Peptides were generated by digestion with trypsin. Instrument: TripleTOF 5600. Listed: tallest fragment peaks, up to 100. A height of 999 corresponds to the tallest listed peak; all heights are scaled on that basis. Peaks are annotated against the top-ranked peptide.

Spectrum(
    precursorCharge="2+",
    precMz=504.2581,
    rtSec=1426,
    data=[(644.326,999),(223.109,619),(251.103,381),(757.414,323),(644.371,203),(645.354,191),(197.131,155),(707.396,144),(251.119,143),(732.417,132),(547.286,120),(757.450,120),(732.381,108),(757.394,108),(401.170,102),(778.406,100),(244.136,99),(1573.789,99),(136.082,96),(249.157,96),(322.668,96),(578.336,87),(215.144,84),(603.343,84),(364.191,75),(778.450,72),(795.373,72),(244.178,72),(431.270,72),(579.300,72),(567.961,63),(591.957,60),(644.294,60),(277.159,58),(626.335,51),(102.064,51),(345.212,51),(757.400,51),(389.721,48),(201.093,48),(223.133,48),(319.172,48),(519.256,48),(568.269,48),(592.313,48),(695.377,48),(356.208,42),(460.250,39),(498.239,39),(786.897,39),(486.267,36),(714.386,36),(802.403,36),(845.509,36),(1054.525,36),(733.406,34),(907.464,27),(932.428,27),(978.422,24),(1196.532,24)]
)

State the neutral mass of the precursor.
By the relation M = (m/z − 1.00728) × 2, M is 1006.502 Da.

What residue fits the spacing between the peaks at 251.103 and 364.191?
The residue mass of leucine or isoleucine (L/I) is 113.084, which matches the gap of 113.088.

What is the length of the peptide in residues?
Residues: 9.

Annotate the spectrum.
y3+ +TPK 345.212, y4+ +D 460.250, y5+ +S 547.286, y6+ +P 644.326, y6++ 322.668, y7+ +L 757.414, b2+ +SY 251.103, b3+ +L 364.191, y6-H2O+ 626.335, a2+ 223.109, int YL-CO 249.157, int YL 277.159, int PSDT 401.170

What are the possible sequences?
SYLPSDTPK
Match confidence: 99%

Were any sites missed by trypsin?
Count: 0.

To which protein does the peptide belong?
Lipoxygenase (Zm00014a_000190, A0A8J8Y849, Zea mays), residues 215 to 223 (not unique: other genes encoding it, 8).

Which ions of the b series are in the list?
b2 and b3.

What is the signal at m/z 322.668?
The m/z 322.668 peak is y6++, meaning the last 6 residues (PSDTPK), charge 2+.